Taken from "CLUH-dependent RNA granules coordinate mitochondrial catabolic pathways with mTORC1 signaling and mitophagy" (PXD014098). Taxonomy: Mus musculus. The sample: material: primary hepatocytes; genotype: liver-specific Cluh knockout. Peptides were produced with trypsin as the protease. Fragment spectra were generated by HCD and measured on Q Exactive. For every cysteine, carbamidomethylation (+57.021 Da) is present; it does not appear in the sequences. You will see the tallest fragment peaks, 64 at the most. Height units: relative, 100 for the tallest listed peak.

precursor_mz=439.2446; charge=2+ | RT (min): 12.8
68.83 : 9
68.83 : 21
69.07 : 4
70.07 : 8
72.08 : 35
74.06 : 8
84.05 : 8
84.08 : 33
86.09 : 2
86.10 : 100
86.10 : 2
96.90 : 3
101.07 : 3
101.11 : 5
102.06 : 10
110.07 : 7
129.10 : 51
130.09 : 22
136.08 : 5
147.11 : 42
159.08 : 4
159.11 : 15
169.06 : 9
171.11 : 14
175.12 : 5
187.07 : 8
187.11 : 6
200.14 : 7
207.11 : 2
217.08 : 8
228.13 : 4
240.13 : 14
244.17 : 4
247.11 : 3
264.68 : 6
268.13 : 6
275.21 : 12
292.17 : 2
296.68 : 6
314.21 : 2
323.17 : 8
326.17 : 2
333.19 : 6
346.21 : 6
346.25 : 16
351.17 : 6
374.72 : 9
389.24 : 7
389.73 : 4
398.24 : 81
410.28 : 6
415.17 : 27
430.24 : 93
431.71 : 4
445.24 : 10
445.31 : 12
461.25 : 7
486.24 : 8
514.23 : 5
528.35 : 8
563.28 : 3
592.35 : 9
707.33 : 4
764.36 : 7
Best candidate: EGVM(+15.99)VAKK - almost certain
Mods: oxidation on M4
Molecular formula: C37H68N10O12S
Calculated mass: 876.4739 Da
Precursor mass error: +0.9 ppm
Explained intensity: 51%
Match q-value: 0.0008
Precursor neutral mass: 876.475 Da
Residues the ladder does not order: none
Assignments:
147.11  y1 +K
275.21  y2 +K
346.25  y3 +A
445.31  y4 +V
592.35  y5 +M(+15.99)
296.68  y5^2
346.21  y6^2 +V
374.72  y7^2 +G
187.07  b2 +EG
129.10  y1-18
130.09  y1-17
528.35  y5-64
264.68  y5-64^2
314.21  y6-64^2
169.06  b2-18
268.13  b3-18
415.17  b4-18
514.23  b5-18
102.06  a1
159.08  a2
430.24  precursor-18^2
72.08  Imm-V
84.05  Imm-E-18
84.08  Imm-K-17
101.11  Imm-K